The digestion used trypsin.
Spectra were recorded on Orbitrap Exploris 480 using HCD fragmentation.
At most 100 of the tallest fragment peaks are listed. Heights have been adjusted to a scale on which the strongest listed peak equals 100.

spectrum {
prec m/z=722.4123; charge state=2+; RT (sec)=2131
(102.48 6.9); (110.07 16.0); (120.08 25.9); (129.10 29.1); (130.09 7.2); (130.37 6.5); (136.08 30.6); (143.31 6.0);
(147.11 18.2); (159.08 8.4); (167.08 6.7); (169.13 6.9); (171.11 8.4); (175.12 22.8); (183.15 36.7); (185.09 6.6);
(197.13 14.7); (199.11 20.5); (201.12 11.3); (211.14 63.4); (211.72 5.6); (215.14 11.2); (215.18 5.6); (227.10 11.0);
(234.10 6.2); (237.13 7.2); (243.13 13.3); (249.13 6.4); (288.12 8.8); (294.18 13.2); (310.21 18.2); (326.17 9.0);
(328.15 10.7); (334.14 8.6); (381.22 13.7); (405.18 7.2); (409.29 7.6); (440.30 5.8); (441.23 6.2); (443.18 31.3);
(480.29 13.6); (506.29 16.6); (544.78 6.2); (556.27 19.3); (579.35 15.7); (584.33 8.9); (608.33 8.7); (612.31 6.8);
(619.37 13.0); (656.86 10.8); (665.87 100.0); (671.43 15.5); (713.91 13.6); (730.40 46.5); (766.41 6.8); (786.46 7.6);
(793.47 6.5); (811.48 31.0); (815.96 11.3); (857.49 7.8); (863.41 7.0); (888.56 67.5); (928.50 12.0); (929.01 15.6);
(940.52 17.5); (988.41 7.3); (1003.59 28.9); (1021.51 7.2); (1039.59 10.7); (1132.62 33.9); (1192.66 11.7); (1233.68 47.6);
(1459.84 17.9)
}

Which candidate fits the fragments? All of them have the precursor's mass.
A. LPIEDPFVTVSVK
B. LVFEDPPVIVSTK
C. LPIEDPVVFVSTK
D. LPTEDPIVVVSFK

Answer: D

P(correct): 99%
Peak labels: 147.11 y1 | 294.18 y2 | 381.22 y3 | 480.29 y4 | 579.35 y5 | 888.56 y8 | 1003.59 y9 | 1132.62 y10 | 1233.68 y11 | 665.87 y12++ | 211.14 b2 | 441.23 b4 | 556.27 b5 | 766.41 b7 | 129.10 y1-H2O | 130.09 y1-NH3 | 608.33 y11-H2O++ | 656.86 y12-H2O++ | 183.15 a2 | 713.91 prec-NH3++ | 171.11 int PT-CO | 199.11 int PT | 310.21 int PIV | 326.17 int DPI | 328.15 int PTE | 409.29 int PIVV | 443.18 int PTED | 120.08 Imm-F